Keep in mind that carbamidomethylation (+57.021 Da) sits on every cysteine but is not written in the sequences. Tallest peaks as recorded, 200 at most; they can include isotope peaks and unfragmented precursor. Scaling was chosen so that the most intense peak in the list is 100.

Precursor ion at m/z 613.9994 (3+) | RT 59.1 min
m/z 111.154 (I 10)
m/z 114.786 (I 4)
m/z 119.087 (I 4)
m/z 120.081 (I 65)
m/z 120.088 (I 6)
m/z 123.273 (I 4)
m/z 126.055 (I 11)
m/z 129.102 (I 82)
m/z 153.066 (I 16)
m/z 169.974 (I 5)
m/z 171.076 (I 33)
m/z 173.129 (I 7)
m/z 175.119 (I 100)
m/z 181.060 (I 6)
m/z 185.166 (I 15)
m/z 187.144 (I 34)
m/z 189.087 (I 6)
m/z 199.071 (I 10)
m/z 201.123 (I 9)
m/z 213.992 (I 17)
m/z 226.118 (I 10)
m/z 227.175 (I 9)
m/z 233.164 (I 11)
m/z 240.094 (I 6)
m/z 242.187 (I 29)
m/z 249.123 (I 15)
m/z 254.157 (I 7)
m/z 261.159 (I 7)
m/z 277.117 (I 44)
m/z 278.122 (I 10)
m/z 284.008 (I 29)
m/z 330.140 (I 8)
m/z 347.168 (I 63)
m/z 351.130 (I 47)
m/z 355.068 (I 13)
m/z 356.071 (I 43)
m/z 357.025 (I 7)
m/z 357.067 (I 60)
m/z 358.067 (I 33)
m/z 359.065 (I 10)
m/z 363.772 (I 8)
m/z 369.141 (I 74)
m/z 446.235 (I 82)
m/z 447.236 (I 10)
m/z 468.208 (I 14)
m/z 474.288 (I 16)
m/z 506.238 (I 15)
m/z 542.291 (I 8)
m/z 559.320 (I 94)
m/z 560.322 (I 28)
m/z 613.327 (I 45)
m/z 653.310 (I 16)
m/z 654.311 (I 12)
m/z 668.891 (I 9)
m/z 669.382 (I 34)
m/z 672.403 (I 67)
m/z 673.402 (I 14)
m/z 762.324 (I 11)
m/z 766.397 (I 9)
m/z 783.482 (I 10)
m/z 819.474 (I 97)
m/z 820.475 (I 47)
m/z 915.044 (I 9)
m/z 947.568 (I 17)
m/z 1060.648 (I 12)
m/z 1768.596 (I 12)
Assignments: 175.119 is y1 | 347.168 is y3 | 446.235 is y4 | 559.320 is y5 | 672.403 is y6 | 819.474 is y7 | 947.568 is y8 | 474.288 is y8^2+ | 1060.648 is y9 | 171.076 is b1 | 330.140 is y3-NH3 | 542.291 is y5-NH3 | 227.175 is internal-LL | 233.164 is internal-FL-CO | 242.187 is internal-LK | 261.159 is internal-FL | 120.081 is Imm-F | 447.236 is y4 isotope | 560.322 is y5 isotope | 673.402 is y6 isotope | 820.475 is y7 isotope
Candidates: {"[+42.0106]-QAYDFLLKFLLVGDR": 0.90}
Modified residues: acetylation on the N-terminus | Elemental formula: C88H134N20O23 | Monoisotopic mass: 1838.9931 Da | Precursor mass error: -9.1 ppm | Share of listed intensity explained: 49% | Precursor neutral mass: 1838.976 Da | Residues the ladder does not order: A2-L6, G13-D14

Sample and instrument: This one is from Homo sapiens. MS2 fragmentation method: HCD.